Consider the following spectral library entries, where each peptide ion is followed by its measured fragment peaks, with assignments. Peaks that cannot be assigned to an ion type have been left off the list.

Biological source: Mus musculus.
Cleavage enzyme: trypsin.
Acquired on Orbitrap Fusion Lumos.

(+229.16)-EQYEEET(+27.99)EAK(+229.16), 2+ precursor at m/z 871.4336
1383.65|22 [y9]
1366.59|22 [b9]
1365.63|5 [y9-H2O]
1295.55|38 [b8]
1255.59|21 [y8]
1166.51|35 [b7]
1138.51|9 [a7]
1092.53|24 [y7]
1074.52|6 [y7-H2O]
1037.46|41 [b6]
1009.47|10 [a6]
963.48|28 [y6]
908.42|38 [b5]
880.42|11 [a5]
862.43|44 [precursor-H2O++]
834.44|25 [y5]
779.38|42 [b4]
751.38|15 [a4]
705.40|21 [y4]
687.39|6 [y4-H2O]
650.33|27 [b3]
622.34|20 [a3]
576.36|32 [y3]
487.27|53 [b2]
459.28|15 [a2]
447.31|59 [y2]
376.28|47 [y1]
359.21|60 [b1]
331.22|28 [a1]
230.17|100 [intact tag]
Match probability: 90%

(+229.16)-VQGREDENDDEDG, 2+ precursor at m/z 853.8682
1378.50|6 [y12]
1250.44|6 [y11]
1026.50|12 [b7-NH3]
914.49|9 [b6]
897.46|15 [b6-NH3]
844.86|24 [precursor-H2O++]
816.35|84 [b12++]
807.84|8 [b12-NH3++]
782.44|10 [b5-NH3]
758.84|23 [b11++]
694.32|100 [b10++]
685.80|8 [b10-NH3++]
653.39|12 [b4-NH3]
636.80|71 [b9++]
579.29|7 [b8++]
522.27|17 [b7++]
457.75|70 [b6++]
457.30|22 [b2]
329.24|24 [b1]
301.24|16 [a1]
245.08|10 [internal ED]
230.17|31 [intact tag]
Match probability: 99%

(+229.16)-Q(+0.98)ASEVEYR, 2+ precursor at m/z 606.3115
1037.50|9 [b7]
874.43|89 [b6]
853.40|31 [y7]
846.44|15 [a6]
782.37|9 [y6]
745.39|54 [b5]
646.32|74 [b4]
618.33|16 [a4]
597.31|12 [precursor-H2O++]
566.29|15 [y4]
517.28|11 [b3]
430.25|12 [b2]
359.21|32 [b1]
338.18|100 [y2]
331.22|19 [a1]
321.16|18 [y2-NH3]
230.17|62 [intact tag]
175.12|31 [y1]
158.09|12 [y1-NH3]
136.08|16 [imm. Y]
Match probability: 99%